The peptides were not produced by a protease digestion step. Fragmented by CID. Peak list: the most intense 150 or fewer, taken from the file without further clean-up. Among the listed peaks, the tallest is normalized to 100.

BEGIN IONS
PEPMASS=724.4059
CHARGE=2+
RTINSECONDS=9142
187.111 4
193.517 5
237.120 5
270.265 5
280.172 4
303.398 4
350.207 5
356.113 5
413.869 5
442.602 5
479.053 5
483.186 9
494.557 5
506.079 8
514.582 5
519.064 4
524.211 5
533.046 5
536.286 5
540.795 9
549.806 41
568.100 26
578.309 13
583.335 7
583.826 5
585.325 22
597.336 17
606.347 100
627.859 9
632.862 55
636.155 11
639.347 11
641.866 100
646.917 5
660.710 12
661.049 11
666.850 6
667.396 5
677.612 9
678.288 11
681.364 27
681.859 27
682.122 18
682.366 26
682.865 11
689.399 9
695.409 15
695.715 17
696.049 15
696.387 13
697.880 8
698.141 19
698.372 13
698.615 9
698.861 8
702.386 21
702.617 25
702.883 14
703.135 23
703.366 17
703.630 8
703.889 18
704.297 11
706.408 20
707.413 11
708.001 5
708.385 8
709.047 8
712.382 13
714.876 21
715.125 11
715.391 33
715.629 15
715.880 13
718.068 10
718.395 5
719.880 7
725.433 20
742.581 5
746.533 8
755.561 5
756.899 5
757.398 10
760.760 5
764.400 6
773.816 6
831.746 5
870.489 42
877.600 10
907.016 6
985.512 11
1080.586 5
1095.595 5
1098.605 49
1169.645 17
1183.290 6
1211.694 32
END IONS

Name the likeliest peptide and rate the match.
AVIDKETIDLLAF
P(correct): 98%

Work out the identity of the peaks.
* 237.120 = y2
* 350.207 = y3
* 578.309 = y5
* 639.347 = y11 2+
* 757.398 = b7
* 870.489 = b8
* 985.512 = b9
* 1098.605 = b10
* 549.806 = b10 2+
* 1211.694 = b11
* 606.347 = b11 2+
* 641.866 = b12 2+
* 1080.586 = b10-H2O
* 540.795 = b10-H2O 2+
* 597.336 = b11-H2O 2+
* 632.862 = b12-H2O 2+
* 715.391 = precursor-H2O 2+

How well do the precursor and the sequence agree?
The calculated m/z comes out at 724.4058, for an error of +0.2 ppm.

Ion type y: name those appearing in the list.
y2, y3, y5 and y11.

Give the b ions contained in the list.
b7, b8, b9, b10, b11 and b12.

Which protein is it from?
Splicing regulator SDE2 (SDE2, Q6IQ49), residues 378 to 390.